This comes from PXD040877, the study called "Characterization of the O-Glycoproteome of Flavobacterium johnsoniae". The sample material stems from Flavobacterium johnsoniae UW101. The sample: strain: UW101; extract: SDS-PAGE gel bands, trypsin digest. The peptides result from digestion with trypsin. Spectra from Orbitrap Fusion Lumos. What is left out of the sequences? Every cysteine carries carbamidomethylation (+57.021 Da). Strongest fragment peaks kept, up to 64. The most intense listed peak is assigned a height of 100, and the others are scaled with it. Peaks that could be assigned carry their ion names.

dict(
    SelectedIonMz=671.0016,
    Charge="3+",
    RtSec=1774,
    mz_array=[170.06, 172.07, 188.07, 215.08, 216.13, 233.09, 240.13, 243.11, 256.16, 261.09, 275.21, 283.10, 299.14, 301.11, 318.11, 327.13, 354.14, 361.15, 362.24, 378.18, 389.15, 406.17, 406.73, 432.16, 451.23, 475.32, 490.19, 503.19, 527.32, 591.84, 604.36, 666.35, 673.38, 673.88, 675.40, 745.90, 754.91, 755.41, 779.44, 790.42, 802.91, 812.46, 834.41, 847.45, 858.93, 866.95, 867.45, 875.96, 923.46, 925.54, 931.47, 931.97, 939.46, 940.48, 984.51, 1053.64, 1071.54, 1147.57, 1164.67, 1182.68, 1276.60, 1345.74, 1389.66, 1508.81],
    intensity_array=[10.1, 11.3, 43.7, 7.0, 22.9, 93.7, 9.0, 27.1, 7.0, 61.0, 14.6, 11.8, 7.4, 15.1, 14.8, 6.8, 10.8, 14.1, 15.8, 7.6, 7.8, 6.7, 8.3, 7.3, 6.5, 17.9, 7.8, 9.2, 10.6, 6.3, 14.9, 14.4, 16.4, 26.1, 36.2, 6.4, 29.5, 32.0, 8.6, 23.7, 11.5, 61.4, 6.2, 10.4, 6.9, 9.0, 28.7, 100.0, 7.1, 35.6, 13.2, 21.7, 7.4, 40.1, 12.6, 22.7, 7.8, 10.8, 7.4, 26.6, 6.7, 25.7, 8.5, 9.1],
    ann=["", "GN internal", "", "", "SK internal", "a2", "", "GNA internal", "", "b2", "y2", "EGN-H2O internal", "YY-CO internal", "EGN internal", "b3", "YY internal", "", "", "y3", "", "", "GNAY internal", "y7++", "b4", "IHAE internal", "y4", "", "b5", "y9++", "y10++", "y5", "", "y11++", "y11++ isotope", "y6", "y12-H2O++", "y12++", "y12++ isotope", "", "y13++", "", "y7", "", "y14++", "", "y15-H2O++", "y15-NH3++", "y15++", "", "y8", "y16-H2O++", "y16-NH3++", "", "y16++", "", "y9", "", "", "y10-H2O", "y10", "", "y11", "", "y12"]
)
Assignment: MEGNAYYEKIHAELSKK
Probability: 0.99
Calculated monoisotopic mass: 2009.9881 Da
Error: -2.5 ppm
Cleavages seen: 15 of 16
Source protein: Cytochrome c, class I (Fjoh_1634, A5FJF1)
Position in protein: 407-423
Organism: Flavobacterium johnsoniae
Order taken from the database: none